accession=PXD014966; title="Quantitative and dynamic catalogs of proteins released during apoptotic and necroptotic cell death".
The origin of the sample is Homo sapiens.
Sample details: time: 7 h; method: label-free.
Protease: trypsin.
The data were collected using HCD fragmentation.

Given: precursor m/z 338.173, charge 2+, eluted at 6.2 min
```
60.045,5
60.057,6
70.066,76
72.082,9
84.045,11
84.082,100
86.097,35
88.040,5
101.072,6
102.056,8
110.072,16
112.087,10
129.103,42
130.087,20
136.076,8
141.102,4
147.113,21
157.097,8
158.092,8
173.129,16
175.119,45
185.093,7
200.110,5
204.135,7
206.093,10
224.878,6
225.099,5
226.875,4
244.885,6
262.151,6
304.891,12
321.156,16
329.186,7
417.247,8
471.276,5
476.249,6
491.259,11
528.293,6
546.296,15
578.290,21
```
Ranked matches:
- PSASASR, 0.95
Modified residues: none; Monoisotopic mass: 674.3348 Da; Explained intensity: 32%; Bonds covered: 4 of 6; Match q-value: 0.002; Precursor neutral mass: 674.331 Da; Residues the ladder does not order: A3-A5
Peak annotations:
Imm-P: 70.066
y1: 175.119
y6: 578.290
y5: 491.259
Imm-R-NH3: 112.087
y1-NH3: 158.092
a2: 157.097
b2: 185.093
y2: 262.151
Imm-S: 60.045